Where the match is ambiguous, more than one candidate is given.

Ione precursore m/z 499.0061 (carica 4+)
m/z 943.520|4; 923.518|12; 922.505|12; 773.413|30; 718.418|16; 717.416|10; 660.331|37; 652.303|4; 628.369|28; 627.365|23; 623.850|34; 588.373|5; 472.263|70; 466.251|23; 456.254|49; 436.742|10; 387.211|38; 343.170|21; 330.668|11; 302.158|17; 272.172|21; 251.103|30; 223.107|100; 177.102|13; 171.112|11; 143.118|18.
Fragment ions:
* 272.172 = y2
* 466.251 = y4
* 302.158 = y5^2
* 660.331 = y6
* 330.668 = y6^2
* 773.413 = y7
* 387.211 = y7^2
* 436.742 = y8^2
* 943.520 = y9
* 472.263 = y9^2
* 251.103 = b2
* 223.107 = a2
* 143.118 = internal VA-CO
* 171.112 = internal VA
Peptide candidates:
  SYLDMLNNVAVLGHGHPR - 90%
Modifications: none
Precursor mass error: -2.3 ppm
Explained intensity: 65%
Bonds covered: 8 of 17
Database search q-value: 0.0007
Taxon: Pseudomonas putida
Precursor neutral mass: 1991.995 Da
Stretches of unproven order: S1-Y2, L3-V9, G15-H16, P17-R18

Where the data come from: The sample was obtained from Pseudomonas putida KT2440. The digestion used trypsin. The peptides were measured on LTQ Orbitrap XL.